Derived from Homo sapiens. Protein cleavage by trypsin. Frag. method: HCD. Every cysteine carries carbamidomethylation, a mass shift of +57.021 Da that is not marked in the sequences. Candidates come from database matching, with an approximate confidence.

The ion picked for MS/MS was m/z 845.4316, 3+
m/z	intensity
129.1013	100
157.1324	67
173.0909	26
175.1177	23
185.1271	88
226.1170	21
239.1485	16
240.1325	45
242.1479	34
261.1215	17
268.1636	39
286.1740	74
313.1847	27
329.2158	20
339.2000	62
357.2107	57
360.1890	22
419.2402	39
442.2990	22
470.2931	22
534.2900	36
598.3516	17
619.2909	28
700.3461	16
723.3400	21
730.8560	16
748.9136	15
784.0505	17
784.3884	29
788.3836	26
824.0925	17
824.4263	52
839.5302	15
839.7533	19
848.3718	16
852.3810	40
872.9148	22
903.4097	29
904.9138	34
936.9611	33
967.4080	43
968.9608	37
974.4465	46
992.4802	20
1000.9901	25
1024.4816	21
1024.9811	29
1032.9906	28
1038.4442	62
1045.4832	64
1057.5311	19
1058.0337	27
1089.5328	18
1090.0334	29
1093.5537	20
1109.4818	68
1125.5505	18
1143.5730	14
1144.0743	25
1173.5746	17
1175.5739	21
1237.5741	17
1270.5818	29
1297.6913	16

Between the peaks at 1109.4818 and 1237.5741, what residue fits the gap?
Spacing 128.0923 -> lysine (K), residue mass 128.0950.

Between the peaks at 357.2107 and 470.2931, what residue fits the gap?
A residue mass of 113.0841, that of leucine or isoleucine (L/I), matches the observed gap of 113.0824.

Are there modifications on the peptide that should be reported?
Affirmative: oxidation on M22.

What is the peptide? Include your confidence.
LATALQKLEEAEKAADESERGM[+15.9949]K (high, 99%)

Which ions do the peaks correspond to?
- 723.3400: y6+
- 852.3810: y7+
- 967.4080: y8+
- 1038.4442: y9+
- 1109.4818: y10+
- 1237.5741: y11+
- 619.2909: y11++
- 848.3718: y15++
- 904.9138: y16++
- 968.9608: y17++
- 1032.9906: y18++
- 1089.5328: y19++
- 1175.5739: y21++
- 784.0505: y21+++
- 185.1271: b2+
- 286.1740: b3+
- 357.2107: b4+
- 470.2931: b5+
- 598.3516: b6+
- 839.5302: b8+
- 1297.6913: b12+
- 748.9136: b14++
- 129.1013: y1-H2O+
- 788.3836: y7-CH4SO+
- 903.4097: y8-CH4SO+
- 974.4465: y9-CH4SO+
- 1045.4832: y10-CH4SO+
- 1173.5746: y11-CH4SO+
- 872.9148: y16-CH4SO++
- 936.9611: y17-CH4SO++
- 1000.9901: y18-CH4SO++
- 1024.4816: y18-NH3++
- 1057.5311: y19-CH4SO++
- 1143.5730: y21-CH4SO++
- 268.1636: b3-H2O+
- 339.2000: b4-H2O+
- 157.1324: a2+
- 329.2158: a4+
- 442.2990: a5+
- 824.0925: parent-CH4SO+++
- 839.7533: parent-NH3+++
- 173.0909: internal AT
- 242.1479: internal LQ
- 313.1847: internal ALQ
- 784.3884: y21+++ iso1
- 1024.9811: y18-NH3++ iso1
- 1058.0337: y19-CH4SO++ iso1
- 1090.0334: y19++ iso1
- 1144.0743: y21-CH4SO++ iso1